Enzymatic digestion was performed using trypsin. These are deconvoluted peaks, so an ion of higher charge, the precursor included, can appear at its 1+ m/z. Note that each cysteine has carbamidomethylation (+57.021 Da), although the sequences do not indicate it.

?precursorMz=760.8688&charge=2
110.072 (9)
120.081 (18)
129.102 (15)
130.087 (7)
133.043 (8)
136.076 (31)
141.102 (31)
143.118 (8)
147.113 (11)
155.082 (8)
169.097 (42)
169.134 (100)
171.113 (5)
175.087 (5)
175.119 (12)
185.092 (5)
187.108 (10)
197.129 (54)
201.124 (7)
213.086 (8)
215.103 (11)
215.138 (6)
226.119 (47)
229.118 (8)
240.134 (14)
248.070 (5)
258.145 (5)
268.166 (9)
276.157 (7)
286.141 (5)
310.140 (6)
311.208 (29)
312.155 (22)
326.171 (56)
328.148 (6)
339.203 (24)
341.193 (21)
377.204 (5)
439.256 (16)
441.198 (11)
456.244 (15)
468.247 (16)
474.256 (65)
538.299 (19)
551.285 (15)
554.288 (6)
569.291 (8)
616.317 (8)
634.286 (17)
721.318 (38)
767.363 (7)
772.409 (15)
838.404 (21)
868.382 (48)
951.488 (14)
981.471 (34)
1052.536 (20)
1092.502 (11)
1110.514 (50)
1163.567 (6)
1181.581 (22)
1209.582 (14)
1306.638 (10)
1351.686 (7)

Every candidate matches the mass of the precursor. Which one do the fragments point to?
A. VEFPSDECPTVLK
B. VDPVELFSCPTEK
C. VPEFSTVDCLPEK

VDPVELFSCPTEK, candidate B. Matches (b and y ions) = 2 for A, 13 for B and 4 for C.

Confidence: 99%
Labelled peaks: immonium F at 120.08, y(1)-H2O at 129.10, y(1)-NH3 at 130.09, immonium C(cam) at 133.04, y(1) at 147.11, a(2) at 187.11, b(2) at 215.10, y(2)-H2O at 258.15, y(2) at 276.16, int. PTE-H2O at 310.14, b(3) at 312.16, int. PVE at 326.17, int. PTE at 328.15, y(3) at 377.20, int. PVEL at 439.26, int. DPVE at 441.20, y(4)-H2O at 456.24, y(4) at 474.26, y(5) at 634.29, y(6) at 721.32, y(7) at 868.38, y(8) at 981.47, y(9)-H2O at 1092.50, y(9) at 1110.51, y(10) at 1209.58, y(11) at 1306.64